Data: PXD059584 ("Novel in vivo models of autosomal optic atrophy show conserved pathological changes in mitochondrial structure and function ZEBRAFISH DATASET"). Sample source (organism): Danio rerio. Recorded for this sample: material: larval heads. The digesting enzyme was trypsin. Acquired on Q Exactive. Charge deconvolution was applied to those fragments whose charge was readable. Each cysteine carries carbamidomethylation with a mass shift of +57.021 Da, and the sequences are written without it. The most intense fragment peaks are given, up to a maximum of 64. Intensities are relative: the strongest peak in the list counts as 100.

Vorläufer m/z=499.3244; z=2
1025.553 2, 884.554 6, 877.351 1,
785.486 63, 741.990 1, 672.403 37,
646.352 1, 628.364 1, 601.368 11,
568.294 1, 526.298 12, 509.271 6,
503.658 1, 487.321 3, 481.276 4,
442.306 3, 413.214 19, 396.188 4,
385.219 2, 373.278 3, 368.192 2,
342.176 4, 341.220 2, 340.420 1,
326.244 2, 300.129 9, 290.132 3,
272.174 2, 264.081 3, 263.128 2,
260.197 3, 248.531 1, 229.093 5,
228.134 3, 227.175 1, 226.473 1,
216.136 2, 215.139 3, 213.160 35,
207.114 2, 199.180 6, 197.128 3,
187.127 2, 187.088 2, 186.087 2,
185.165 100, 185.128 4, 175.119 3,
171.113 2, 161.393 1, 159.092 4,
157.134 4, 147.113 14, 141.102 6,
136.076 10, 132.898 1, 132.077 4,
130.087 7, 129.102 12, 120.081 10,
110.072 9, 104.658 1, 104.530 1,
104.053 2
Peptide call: LVIANNILK
P(correct): 99%
Mods: none; Chemical formula: C46H84N12O12; Calculated mass: 996.6332 Da; Precursor mass error: +1.1 ppm; Share of listed intensity explained: 74%; From protein: Short-chain specific acyl-CoA dehydrogenase, mitochondrial (acads, Q6AXI7); Position in protein: 393-401; Taxon: Danio rerio; Order not shown by the fragments: none
Peak annotations:
1025.553 2 = unknown, 884.554 6 = y8, 877.351 1 = unknown,
785.486 63 = y7, 741.990 1 = unknown, 672.403 37 = y6,
646.352 1 = unknown, 628.364 1 = unknown, 601.368 11 = y5,
568.294 1 = unknown, 526.298 12 = unknown, 509.271 6 = unknown,
503.658 1 = unknown, 487.321 3 = y4, 481.276 4 = unknown,
442.306 3 = unknown, 413.214 19 = internal-IANN, 396.188 4 = unknown,
385.219 2 = unknown, 373.278 3 = y3, 368.192 2 = unknown,
342.176 4 = internal-NNI, 341.220 2 = internal-NIL, 340.420 1 = unknown,
326.244 2 = b3, 300.129 9 = internal-ANN, 290.132 3 = unknown,
272.174 2 = unknown, 264.081 3 = unknown, 263.128 2 = unknown,
260.197 3 = y2, 248.531 1 = unknown, 229.093 5 = internal-NN,
228.134 3 = internal-NI, 227.175 1 = internal-IL, 226.473 1 = unknown,
216.136 2 = unknown, 215.139 3 = unknown, 213.160 35 = b2,
207.114 2 = unknown, 199.180 6 = internal-IL-28, 197.128 3 = unknown,
187.127 2 = unknown, 187.088 2 = unknown, 186.087 2 = internal-AN,
185.165 100 = a2, 185.128 4 = internal-IA, 175.119 3 = unknown,
171.113 2 = unknown, 161.393 1 = unknown, 159.092 4 = unknown,
157.134 4 = internal-IA-28, 147.113 14 = y1, 141.102 6 = unknown,
136.076 10 = unknown, 132.898 1 = unknown, 132.077 4 = unknown,
130.087 7 = y1-17, 129.102 12 = y1-18, 120.081 10 = unknown,
110.072 9 = unknown, 104.658 1 = unknown, 104.530 1 = unknown,
104.053 2 = unknown